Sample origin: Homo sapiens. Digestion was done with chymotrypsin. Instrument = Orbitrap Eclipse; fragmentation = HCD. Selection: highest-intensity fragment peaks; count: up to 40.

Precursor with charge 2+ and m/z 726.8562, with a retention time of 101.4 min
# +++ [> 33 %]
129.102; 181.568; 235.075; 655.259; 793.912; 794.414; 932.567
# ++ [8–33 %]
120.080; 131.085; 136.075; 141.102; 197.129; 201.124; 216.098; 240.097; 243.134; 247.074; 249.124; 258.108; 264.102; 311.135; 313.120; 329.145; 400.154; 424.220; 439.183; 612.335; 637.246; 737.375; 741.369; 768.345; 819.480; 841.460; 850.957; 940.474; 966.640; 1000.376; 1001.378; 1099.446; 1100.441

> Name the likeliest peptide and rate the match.
EQAIEAVQAISM(ox)F (secure)

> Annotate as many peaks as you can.
120.080 [imm. F] | 240.097 [b2-H2O] | 249.124 [y2-CH4SO] | 258.108 [b2] | 311.135 [b3-H2O] | 313.120 [y2] | 329.145 [b3] | 400.154 [y3] | 424.220 [b4-H2O] | 741.369 [b7] | 940.474 [b9]

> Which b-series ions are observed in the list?
b2, b3, b7 and b9.

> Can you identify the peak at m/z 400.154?
m/z 400.154 = y3; the last 3 residues (SMF), charge 1+.

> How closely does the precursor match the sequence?
The error is +0.8 ppm relative to the theoretical m/z of 726.8556.